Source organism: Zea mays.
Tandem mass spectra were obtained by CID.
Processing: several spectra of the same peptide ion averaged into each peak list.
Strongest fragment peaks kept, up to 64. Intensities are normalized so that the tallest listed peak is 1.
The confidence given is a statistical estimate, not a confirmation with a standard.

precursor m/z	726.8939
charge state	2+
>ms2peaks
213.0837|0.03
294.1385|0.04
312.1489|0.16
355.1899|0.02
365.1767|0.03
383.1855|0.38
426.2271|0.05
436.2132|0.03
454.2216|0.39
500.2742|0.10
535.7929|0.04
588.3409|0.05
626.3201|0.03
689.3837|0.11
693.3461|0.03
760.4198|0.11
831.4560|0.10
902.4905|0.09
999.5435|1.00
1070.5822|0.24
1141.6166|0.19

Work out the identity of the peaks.
588.34,y6
689.38,y7 +T
760.42,y8 +A
831.46,y9 +A
902.49,y10 +A
999.54,y11 +P
500.27,y11^2+
1070.58,y12 +A
535.79,y12^2+
1141.62,y13 +A
213.08,b2 +DP
312.15,b3 +V
383.19,b4 +A
454.22,b5 +A
693.35,b8 +PAA
294.14,b3-H2O
365.18,b4-H2O
436.21,b5-H2O
355.19,a4
426.23,a5

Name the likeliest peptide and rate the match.
DPVAAPAAATAAALSR (99%)